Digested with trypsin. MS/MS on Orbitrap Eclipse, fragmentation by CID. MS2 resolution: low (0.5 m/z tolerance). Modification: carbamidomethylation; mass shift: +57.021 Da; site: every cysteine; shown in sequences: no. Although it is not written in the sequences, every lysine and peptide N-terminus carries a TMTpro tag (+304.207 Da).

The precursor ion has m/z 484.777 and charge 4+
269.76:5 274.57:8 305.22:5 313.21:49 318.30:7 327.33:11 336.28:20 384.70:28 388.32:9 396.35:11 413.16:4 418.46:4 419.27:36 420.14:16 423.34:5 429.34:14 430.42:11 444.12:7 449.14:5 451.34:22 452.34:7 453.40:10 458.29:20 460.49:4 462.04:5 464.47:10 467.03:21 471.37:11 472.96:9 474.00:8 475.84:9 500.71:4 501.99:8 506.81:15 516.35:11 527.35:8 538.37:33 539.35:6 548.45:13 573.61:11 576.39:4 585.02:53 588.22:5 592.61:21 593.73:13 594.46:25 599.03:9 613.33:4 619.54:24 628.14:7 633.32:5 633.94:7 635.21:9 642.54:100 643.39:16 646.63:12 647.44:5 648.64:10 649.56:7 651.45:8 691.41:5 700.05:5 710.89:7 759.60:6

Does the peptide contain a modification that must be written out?
No, there is none to report.

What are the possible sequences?
SRSHGIFPDPSK (0.95)

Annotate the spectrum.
{"y1": 451.34, "y2": 538.37, "b2": 548.45, "b10^2+": 700.05, "b8-18^2+": 585.02, "b3 or y3": 635.21, "b9-18^2+ or y9-18^2+": 642.54, "y9^2+ or b9^2+": 651.45, "y1 isotope": 452.34, "y2 isotope": 539.35}